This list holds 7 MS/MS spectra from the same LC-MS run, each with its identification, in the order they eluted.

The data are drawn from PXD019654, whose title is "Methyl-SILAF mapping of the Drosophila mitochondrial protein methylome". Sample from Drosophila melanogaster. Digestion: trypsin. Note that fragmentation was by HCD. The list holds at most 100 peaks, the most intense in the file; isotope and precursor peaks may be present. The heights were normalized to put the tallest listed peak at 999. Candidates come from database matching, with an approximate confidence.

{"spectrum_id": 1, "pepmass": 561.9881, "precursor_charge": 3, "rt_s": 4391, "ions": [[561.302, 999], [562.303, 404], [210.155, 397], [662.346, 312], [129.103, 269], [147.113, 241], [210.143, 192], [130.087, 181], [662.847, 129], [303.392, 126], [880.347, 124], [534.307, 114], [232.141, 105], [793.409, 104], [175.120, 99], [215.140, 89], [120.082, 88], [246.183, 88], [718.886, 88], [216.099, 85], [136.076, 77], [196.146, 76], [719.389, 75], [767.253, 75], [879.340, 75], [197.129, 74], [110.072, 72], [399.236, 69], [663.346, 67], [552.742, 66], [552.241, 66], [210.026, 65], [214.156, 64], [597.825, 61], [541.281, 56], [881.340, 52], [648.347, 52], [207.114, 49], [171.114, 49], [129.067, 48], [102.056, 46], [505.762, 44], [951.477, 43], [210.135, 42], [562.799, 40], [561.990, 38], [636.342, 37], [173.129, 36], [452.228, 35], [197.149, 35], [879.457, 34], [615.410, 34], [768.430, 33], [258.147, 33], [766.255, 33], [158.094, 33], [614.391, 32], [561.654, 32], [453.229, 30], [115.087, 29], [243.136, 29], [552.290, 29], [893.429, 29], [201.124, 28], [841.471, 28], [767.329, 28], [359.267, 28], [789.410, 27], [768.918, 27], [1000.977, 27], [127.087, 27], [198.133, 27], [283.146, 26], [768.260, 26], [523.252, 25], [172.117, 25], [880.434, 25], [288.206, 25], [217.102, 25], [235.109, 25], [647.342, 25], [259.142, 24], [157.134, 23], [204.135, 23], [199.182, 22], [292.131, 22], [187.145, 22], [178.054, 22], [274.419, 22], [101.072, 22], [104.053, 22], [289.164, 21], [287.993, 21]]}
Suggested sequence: RGTRPVNNDALEIVK via the M+2 peak (prob. 99%)
Mods: none | Molecular formula: C71H124N24O23 | Share of listed intensity explained: 25% | Residues whose order the peaks leave open: R1-T3, R4-D9
Ions assigned:
- imm E, 102.06
- y1-H2O, 129.10
- y1-NH3, 130.09
- y1, 147.11
- b3++, 158.09
- y2, 246.18
- y3, 359.27
- b9++, 505.76
- b10++, 541.28
- b11++, 597.83
- b12++, 662.35
- b12++ isotope, 662.85
- b12++ 2nd isotope, 663.35
- b13++, 718.89
- b13++ isotope, 719.39
- b14++, 768.43
- prec++, 841.47

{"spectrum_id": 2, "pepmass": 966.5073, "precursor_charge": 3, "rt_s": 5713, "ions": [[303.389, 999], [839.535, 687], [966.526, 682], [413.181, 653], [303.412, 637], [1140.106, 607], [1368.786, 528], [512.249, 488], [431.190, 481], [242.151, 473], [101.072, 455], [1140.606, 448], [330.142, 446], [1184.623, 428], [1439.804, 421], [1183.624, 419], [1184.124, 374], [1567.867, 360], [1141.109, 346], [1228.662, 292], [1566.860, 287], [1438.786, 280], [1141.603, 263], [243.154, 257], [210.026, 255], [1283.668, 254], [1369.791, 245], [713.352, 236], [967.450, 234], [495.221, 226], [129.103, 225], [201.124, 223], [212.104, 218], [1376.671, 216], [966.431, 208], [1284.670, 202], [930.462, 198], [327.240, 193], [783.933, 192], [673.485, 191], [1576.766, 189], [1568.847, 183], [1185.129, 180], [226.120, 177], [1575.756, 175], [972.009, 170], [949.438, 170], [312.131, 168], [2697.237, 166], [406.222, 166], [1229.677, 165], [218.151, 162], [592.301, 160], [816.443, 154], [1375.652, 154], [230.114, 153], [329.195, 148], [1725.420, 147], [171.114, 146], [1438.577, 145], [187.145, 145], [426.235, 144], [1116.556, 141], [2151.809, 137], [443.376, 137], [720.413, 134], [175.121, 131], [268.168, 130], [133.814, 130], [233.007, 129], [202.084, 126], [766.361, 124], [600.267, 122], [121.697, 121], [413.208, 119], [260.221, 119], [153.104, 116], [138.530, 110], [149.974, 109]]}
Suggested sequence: NSQTVSPGAITTGN[+0.9840]GAPIGIKDASQTVGPR via the M+2 peak (prob. 90%)
Mods: deamidation on N14 | Molecular formula: C121H203N37O45 | Share of listed intensity explained: 44% | Residues whose order the peaks leave open: N1-S2, P7-N14, G15-A16, P17-I18, G19-K21, D22-V27, G28-P29
Ions assigned:
- imm Q, 101.07
- y1, 175.12
- b2, 202.08
- int(PGA), 226.12
- int(GAI), 242.15
- int(PIG), 268.17
- b3-H2O, 312.13
- y3, 329.20
- b3, 330.14
- b4-H2O, 413.18
- b4, 431.19
- b5-H2O, 512.25
- b6-NH3, 600.27
- y16++, 783.93
- y9, 930.46
- y24++, 1140.11
- y24++ isotope, 1140.61
- y24++ 2nd isotope, 1141.11
- y24++ 3rd isotope, 1141.60
- y25++, 1183.62
- y25++ isotope, 1184.12
- y25++ 2nd isotope, 1184.62
- y25++ 3rd isotope, 1185.13
- y12, 1228.66
- y12 isotope, 1229.68
- y27++, 1283.67
- y14, 1438.79
- y16, 1566.86
- y16 isotope, 1567.87

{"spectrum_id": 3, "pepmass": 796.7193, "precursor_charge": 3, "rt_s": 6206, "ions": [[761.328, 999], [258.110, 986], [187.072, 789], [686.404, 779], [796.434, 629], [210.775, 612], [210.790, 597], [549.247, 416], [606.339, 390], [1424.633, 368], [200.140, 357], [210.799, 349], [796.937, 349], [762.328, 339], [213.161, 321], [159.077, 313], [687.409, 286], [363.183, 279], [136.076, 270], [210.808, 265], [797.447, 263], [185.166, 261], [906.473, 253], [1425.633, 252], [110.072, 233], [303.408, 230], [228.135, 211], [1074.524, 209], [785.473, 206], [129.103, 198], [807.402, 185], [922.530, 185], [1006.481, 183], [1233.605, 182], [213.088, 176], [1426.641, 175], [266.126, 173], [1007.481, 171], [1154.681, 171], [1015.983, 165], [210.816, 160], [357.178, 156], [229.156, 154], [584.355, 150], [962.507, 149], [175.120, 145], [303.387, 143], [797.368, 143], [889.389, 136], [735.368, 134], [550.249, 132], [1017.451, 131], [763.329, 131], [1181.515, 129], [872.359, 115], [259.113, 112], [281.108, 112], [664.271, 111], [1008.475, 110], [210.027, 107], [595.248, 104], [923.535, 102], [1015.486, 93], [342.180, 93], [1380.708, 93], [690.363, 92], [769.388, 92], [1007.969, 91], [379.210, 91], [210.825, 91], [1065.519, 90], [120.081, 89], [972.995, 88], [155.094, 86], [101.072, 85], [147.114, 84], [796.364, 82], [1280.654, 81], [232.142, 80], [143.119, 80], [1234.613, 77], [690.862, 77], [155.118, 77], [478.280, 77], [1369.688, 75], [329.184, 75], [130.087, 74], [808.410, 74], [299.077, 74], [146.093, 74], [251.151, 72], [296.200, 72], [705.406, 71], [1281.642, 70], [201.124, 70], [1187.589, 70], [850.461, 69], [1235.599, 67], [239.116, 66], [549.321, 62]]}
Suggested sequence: DAAVGGIIHQPFYQQPDGEMGR via the M+2 peak (prob. 99%)
Mods: none | Molecular formula: C104H156N30O33S | Share of listed intensity explained: 40% | Residues whose order the peaks leave open: D1-A2, G5-Q10, P11-Y13, G18-E19
Ions assigned:
- imm Q, 101.07
- imm H, 110.07
- imm F, 120.08
- imm Y, 136.08
- a2, 159.08
- y1, 175.12
- b2, 187.07
- int(AVG), 228.14
- y2, 232.14
- b3, 258.11
- b3 isotope, 259.11
- a4, 329.18
- b4, 357.18
- y3, 363.18
- int(IHQ), 379.21
- y5, 549.25
- y5 isotope, 550.25
- y6, 664.27
- y7, 761.33
- y7 isotope, 762.33
- y7 2nd isotope, 763.33
- y8-NH3, 872.36
- y8, 889.39
- b10, 962.51
- y18-H2O++, 1006.48
- y18++, 1015.49
- y18++ isotope, 1015.98
- y9, 1017.45
- b13, 1369.69
- y12, 1424.63
- y12 isotope, 1425.63
- y12 2nd isotope, 1426.64

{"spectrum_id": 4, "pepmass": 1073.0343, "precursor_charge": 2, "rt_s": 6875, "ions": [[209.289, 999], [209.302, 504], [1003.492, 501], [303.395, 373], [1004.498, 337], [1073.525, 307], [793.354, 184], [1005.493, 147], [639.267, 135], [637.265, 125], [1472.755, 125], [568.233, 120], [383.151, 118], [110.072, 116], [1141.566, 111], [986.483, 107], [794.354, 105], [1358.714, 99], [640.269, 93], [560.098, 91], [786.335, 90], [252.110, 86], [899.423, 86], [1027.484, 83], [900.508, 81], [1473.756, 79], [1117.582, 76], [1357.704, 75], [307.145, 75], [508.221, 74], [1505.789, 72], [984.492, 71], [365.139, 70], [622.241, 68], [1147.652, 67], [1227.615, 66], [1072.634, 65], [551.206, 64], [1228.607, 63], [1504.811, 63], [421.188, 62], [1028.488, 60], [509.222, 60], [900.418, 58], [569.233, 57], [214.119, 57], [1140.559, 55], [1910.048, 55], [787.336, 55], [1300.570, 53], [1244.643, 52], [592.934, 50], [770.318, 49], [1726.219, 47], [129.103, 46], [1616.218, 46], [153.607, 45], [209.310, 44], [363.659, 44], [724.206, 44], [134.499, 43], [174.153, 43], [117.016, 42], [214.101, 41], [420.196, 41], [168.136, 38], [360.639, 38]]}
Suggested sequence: MNHNAAFIQLPIGVESNC[+57.0215]K via the M+2 peak (prob. 99%)
Mods: carbamidomethylation on C18 | Molecular formula: C92H147N27O28S2 | Share of listed intensity explained: 43% | Residues whose order the peaks leave open: M1-H3, N4-A5, P11-I12, G13-V14, C18-K19
Ions assigned:
- imm H, 110.07
- y1-H2O, 129.10
- y2, 307.15
- b3-H2O, 365.14
- b3, 383.15
- y3, 421.19
- y4, 508.22
- y4 isotope, 509.22
- b5-NH3, 551.21
- b5, 568.23
- b5 isotope, 569.23
- b6-NH3, 622.24
- y5, 637.27
- b6, 639.27
- b6 isotope, 640.27
- b7, 786.34
- b7 isotope, 787.34
- y7, 793.35
- y7 isotope, 794.35
- b8, 899.42
- y9, 1003.49
- y9 isotope, 1004.50
- y9 2nd isotope, 1005.49
- b9, 1027.48
- b9 isotope, 1028.49
- b10, 1140.56
- b10 isotope, 1141.57
- y11-NH3, 1227.62
- y11, 1244.64

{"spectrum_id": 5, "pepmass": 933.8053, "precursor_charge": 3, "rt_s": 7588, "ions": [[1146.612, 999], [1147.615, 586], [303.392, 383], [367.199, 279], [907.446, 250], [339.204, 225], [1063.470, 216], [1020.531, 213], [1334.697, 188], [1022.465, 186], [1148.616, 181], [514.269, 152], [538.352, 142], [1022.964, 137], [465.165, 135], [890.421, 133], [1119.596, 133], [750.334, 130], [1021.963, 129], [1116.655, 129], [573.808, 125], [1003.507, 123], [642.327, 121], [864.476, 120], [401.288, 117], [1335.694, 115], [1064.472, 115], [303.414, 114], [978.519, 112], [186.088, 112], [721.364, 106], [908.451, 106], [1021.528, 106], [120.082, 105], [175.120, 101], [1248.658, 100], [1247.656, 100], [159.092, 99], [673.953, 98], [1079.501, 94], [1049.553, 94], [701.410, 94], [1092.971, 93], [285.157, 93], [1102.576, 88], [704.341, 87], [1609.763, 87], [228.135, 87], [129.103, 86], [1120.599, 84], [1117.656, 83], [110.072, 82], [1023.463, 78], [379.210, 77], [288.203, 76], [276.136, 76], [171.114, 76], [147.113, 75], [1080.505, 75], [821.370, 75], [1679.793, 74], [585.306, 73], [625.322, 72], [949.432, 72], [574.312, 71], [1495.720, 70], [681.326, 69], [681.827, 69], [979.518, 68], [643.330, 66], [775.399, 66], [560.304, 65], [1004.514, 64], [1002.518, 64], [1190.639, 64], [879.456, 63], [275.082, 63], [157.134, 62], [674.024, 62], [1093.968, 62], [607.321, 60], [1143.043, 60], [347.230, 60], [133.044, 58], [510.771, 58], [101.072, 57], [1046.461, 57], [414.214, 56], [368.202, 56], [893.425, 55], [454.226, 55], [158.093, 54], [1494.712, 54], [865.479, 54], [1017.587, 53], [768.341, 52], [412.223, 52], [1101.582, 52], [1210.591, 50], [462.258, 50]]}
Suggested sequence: QLHDINWIVANC[+57.0215]STPANYYHILR via the M+1 peak (prob. 99%)
Mods: carbamidomethylation on C12 | Molecular formula: C126H188N36O35S | Share of listed intensity explained: 59% | Residues whose order the peaks leave open: Q1-H3, D4-I5
Ions assigned:
- a1, 101.07
- imm H, 110.07
- imm C(cam), 133.04
- y1-NH3, 158.09
- imm W, 159.09
- int(VA), 171.11
- y1, 175.12
- int(AN), 186.09
- int(IN), 228.14
- int(NC[+57.0215]), 275.08
- int(VAN), 285.16
- y2, 288.20
- b3, 379.21
- y3, 401.29
- int(INW), 414.21
- b7++, 454.23
- b8++, 510.77
- y4, 538.35
- b9++, 560.30
- y9++, 573.81
- y9++ isotope, 574.31
- b5, 607.32
- y5, 701.41
- b6-NH3, 704.34
- b6, 721.36
- y6, 864.48
- y6 isotope, 865.48
- a7, 879.46
- b7-NH3, 890.42
- b7, 907.45
- b7 isotope, 908.45
- y7, 978.52
- y7 isotope, 979.52
- b8-H2O, 1002.52
- b8-NH3, 1003.51
- b8-NH3 isotope, 1004.51
- b8, 1020.53
- b8 isotope, 1021.53
- y8, 1049.55
- b9-H2O, 1101.58
- b9-NH3, 1102.58
- b9, 1119.60
- b9 isotope, 1120.60
- y9, 1146.61
- y9 isotope, 1147.62
- y9 2nd isotope, 1148.62
- b10, 1190.64
- y20++, 1210.59
- y10, 1247.66
- y10 isotope, 1248.66
- y11, 1334.70
- y11 isotope, 1335.69
- y12, 1494.71
- y12 isotope, 1495.72
- y14, 1679.79

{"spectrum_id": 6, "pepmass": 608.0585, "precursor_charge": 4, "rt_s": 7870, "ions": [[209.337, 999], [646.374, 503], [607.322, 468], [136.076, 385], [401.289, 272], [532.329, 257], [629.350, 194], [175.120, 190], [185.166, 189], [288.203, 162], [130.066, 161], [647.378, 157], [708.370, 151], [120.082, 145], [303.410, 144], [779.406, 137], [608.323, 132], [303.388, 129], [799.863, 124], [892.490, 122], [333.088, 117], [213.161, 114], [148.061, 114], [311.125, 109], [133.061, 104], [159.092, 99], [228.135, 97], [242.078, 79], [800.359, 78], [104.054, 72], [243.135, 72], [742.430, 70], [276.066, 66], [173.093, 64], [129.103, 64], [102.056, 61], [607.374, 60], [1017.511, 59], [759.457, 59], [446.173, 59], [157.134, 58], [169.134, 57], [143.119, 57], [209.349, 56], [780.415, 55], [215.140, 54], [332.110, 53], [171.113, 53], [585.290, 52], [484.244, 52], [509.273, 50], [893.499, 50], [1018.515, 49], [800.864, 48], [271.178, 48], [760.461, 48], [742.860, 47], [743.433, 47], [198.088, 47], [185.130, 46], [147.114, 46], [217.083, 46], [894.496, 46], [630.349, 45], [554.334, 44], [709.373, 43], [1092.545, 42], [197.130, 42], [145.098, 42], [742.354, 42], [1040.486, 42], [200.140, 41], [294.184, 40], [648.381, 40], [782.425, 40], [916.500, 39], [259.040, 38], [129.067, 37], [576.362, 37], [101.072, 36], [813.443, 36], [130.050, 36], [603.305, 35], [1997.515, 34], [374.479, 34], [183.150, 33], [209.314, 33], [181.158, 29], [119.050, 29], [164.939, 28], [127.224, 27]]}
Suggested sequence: DC[+57.0215]GLTDKHINISEDALNMLIR via the M+1 peak (prob. 99%)
Mods: carbamidomethylation on C2 | Molecular formula: C101H170N30O35S2 | Share of listed intensity explained: 33% | Residues whose order the peaks leave open: D1-C2, T5-I9, N10-E13
Ions assigned:
- imm E, 102.06
- imm M, 104.05
- y1, 175.12
- y2-NH3, 271.18
- b2, 276.07
- y2, 288.20
- int(SED), 332.11
- b3, 333.09
- y3, 401.29
- b4, 446.17
- y4, 532.33
- prec-H2O++++, 603.31
- y5-NH3, 629.35
- y5-NH3 isotope, 630.35
- y5, 646.37
- y5 isotope, 647.38
- y5 2nd isotope, 648.38
- b13++, 742.35
- y6-NH3, 742.43
- b13++ isotope, 742.86
- y6-NH3 isotope, 743.43
- y6, 759.46
- y6 isotope, 760.46
- b14++, 799.86
- b14++ isotope, 800.36
- b14++ 2nd isotope, 800.86
- b9, 1040.49

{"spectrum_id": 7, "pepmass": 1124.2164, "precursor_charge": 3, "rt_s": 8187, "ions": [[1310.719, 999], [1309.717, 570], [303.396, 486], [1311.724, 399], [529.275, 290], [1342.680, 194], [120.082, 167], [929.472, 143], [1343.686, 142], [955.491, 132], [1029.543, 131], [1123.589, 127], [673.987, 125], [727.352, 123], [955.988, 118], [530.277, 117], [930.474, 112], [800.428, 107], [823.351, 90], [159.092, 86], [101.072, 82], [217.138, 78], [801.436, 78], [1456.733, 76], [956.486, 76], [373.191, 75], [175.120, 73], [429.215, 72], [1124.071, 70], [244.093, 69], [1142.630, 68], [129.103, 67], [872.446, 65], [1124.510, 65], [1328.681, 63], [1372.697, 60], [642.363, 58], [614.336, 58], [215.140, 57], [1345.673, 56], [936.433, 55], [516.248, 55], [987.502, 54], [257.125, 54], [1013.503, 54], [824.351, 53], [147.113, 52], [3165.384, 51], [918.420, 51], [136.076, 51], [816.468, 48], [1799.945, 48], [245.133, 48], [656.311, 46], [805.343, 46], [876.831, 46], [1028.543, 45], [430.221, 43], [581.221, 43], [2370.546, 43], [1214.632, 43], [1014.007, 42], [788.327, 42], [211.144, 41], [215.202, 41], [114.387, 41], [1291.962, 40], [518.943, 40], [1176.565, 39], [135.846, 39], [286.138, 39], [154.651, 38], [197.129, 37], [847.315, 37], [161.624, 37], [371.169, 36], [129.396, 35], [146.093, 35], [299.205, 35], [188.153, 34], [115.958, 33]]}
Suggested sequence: MLQQLEEETELDPGWIQNGGIFIAHNETR via the M+2 peak (prob. 90%)
Mods: none | Molecular formula: C147H226N40O49S | Share of listed intensity explained: 18% | Residues whose order the peaks leave open: M1-L2, Q4-L5, E6-D12, P13-I16, G19-I21, F22-I23, H25-T28
Ions assigned:
- imm Q, 101.07
- imm F, 120.08
- imm W, 159.09
- y1, 175.12
- a2, 217.14
- b2, 245.13
- b3, 373.19
- b5, 614.34
- y5, 656.31
- y6, 727.35
- y17++, 955.49
- y17++ isotope, 955.99
- y17++ 2nd isotope, 956.49
- y8, 987.50
- y11, 1214.63
- y12, 1328.68
- y13, 1456.73